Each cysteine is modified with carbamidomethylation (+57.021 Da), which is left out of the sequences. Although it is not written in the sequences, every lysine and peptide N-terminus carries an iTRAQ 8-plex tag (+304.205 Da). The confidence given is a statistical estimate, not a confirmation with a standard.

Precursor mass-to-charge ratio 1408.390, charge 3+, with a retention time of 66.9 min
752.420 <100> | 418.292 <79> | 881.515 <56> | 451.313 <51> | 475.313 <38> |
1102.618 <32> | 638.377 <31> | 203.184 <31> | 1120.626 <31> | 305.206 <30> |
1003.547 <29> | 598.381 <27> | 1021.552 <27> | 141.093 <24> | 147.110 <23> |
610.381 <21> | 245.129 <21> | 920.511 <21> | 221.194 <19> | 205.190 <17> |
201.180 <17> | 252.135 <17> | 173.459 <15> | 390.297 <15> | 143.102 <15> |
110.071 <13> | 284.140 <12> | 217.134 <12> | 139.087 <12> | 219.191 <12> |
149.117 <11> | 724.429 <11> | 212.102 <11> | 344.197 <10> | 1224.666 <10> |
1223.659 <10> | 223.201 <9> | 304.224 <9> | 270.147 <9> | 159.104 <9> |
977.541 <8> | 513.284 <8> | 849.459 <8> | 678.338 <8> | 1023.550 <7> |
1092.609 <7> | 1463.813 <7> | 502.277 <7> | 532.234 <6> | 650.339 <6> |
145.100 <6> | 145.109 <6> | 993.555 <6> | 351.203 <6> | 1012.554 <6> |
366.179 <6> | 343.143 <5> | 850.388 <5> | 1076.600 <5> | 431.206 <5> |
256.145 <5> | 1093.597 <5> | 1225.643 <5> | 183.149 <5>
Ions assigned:
b4: 752.420
b1: 418.292
y4: 881.515
y1: 451.313
b2: 475.313
b8-H2O: 1102.618
b3: 638.377
b8: 1120.626
b7-H2O: 1003.547
y2: 598.381
b7: 1021.552
a3: 610.381
PF internal: 245.129
b6: 920.511
a1: 390.297
imm H: 110.071
PW internal: 284.140
PF-CO internal: 217.134
a4: 724.429
NP internal: 212.102
VPF internal: 344.197
y7 iso1: 1224.666
y7: 1223.659
b5: 849.459
b11: 1463.813
a7: 993.555
y5: 1012.554
PNM internal: 343.143
PWF internal: 431.206
PW-CO internal: 256.145
Putative IDs: {"IGYNPATVPFVPISGWHGDNM(ox)LEPSPNMPWFK": "strong"}
Calculated monoisotopic mass: 4222.1270 Da; Bonds covered: 14 of 31; Order not shown by the fragments: P9-V11, P12-S25, P26-N27, P29-W30

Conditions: Sample origin: Sus scrofa domesticus. Enzymatic digestion was performed using trypsin. Instrument used: Orbitrap Fusion. Fragmentation used: HCD.